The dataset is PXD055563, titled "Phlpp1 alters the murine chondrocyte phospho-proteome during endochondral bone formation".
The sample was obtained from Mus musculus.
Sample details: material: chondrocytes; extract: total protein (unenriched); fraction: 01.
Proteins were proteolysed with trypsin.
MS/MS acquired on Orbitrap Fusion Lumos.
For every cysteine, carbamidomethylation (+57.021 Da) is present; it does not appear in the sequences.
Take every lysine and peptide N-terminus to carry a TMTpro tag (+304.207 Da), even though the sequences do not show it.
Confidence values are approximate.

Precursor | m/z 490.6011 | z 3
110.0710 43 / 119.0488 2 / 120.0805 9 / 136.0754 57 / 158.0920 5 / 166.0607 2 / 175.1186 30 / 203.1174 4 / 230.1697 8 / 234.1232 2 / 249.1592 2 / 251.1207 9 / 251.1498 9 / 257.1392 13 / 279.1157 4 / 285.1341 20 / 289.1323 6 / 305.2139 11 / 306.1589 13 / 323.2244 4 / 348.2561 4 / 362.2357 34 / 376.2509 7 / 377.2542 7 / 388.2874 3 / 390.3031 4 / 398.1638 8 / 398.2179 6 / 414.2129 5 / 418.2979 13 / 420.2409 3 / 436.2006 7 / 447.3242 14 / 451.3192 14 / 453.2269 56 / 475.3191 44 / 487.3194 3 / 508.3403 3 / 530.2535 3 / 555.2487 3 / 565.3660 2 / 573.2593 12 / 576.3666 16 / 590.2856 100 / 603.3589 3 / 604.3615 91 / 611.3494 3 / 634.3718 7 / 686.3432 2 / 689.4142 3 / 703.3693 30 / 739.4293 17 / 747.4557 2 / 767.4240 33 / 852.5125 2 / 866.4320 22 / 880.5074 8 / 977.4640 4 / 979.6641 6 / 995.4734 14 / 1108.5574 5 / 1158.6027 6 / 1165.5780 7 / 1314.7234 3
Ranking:
1. GLEYLHFMR (0.99)
Chemical formula: C62[13C]7H105N15[15N]2O16S
Calculated monoisotopic mass: 1468.7821 Da
Matched intensity: 84%
Order taken from the database: none
Fragment matches: y1 (175.1186); y2 (306.1589); y3 (453.2269); y4 (590.2856); y5 (703.3693); y6 (866.4320); y7 (995.4734); y8 (1108.5574); b1 (362.2357); b2 (475.3191); b3 (604.3615); b4 (767.4240); b5 (880.5074); y1-17 (158.0920); y2-17 (289.1323); y3-17 (436.2006); y4-17 (573.2593); y5-17 (686.3432); y7-18 (977.4640); a2 (447.3242); a3 (576.3666); a4 (739.4293); a5 (852.5125); int FM-28 (251.1207); int LH (251.1498); int HF-28 (257.1392); int FM (279.1157); int HF (285.1341); int LHF (398.2179); int YLH (414.2129); immonium H (110.0710); immonium F (120.0805); immonium Y (136.0754); tag ion (305.2139)